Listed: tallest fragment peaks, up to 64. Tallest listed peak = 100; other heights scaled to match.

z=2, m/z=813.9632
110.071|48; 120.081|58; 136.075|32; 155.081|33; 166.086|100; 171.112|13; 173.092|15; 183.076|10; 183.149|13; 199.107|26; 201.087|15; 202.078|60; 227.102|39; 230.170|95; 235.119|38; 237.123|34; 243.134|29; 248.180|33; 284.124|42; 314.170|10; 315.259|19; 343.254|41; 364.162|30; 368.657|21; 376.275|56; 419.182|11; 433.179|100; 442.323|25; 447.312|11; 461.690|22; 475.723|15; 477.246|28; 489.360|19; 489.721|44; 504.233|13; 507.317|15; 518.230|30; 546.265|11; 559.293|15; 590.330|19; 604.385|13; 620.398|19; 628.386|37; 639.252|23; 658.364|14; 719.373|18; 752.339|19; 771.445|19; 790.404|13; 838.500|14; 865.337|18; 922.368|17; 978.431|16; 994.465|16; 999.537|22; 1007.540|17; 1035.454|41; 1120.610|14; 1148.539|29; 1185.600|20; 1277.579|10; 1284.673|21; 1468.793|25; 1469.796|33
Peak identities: y1 at 376.275, y2 at 507.317, y3 at 620.398, y6 at 999.537, y8 at 1185.600, y9 at 1284.673, b1 at 343.254, b2 at 442.323, b4 at 628.386, b8 at 1120.610, a1 at 315.259, imm(Y) at 136.075, tag ion at 230.170
Likeliest peptide: (+229.16)-LVADSYELMK(+229.16)
Estimated confidence: 99%
Chemical formula: C68[13C]8H125N13[15N]2O21S
Theoretical neutral mass: 1625.9104 Da
Mass error: +0.9 ppm
Share of listed intensity explained: 24%
Observed mass: 1625.912 Da
Termini: one end was not made by the enzyme

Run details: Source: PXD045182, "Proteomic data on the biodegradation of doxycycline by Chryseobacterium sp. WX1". The sample originates from Chryseobacterium sp. P567. The sample: strain: WX1; material: cells; time: 24 h; medium: doxycycline degradation medium. The protein sample was treated with trypsin for digestion. Tandem mass spectra were obtained on Orbitrap Exploris 480 by means of HCD fragmentation.